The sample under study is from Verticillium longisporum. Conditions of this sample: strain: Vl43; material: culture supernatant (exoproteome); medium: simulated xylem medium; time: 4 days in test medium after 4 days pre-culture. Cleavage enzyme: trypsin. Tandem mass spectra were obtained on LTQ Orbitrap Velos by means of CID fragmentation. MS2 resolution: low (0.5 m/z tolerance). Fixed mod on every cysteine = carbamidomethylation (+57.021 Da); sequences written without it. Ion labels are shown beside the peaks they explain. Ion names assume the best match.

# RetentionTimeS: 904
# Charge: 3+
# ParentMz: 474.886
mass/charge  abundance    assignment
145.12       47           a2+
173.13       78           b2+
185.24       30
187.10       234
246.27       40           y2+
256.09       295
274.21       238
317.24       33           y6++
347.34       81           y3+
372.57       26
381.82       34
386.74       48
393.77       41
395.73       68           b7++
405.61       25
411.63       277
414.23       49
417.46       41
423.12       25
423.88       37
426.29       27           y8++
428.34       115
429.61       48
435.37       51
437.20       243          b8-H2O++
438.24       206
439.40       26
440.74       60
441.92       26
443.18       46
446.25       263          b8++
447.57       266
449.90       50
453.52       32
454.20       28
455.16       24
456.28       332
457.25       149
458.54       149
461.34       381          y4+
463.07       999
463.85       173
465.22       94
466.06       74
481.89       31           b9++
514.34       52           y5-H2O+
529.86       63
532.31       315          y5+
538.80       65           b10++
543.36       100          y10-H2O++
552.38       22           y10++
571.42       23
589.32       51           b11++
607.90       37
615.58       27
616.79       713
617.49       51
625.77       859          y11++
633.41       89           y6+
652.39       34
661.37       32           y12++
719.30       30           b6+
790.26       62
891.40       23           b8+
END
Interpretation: TAFHDM[Oxidation]ATANTAR
Match probability: 0.99
Mods: oxidation on M6
Theoretical neutral mass: 1421.6358 Da
Bonds covered: 10 of 12
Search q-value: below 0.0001
Order not shown by the fragments: H4-D5, A12-R13